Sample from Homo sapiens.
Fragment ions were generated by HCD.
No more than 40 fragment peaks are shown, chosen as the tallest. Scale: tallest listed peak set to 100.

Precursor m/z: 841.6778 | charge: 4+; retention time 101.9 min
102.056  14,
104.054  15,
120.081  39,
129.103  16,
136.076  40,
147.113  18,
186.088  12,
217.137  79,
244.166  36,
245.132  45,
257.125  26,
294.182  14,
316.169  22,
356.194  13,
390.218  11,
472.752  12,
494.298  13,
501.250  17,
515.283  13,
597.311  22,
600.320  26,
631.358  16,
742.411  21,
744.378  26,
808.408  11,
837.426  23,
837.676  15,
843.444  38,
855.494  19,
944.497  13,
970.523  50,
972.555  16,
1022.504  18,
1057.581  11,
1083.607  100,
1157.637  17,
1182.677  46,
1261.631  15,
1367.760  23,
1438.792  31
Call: RTPAGNFVTLEEGKGDLEEYGQDLLHTVFK
Assignment confidence: good
PTMs: none
Elemental formula: C150H231N39O49
Error: +1.1 ppm
Intensity explained: 38%
Bond coverage: 12 of 29
Protein's organism: Homo sapiens
Interpreted peaks: 102.06: E immonium, 120.08: F immonium, 129.10: y1-H2O+, 136.08: Y immonium, 147.11: y1+, 294.18: y2+, 472.75: b9++, 494.30: y4+, 597.31: b6+, 631.36: y5+, 744.38: b7+, 837.43: prec-NH3++++, 837.68: prec-NH3++++ isotope, 843.44: b8+, 944.50: b9+, 972.56: y8+, 1022.50: b19++, 1057.58: b10+, 1157.64: y10+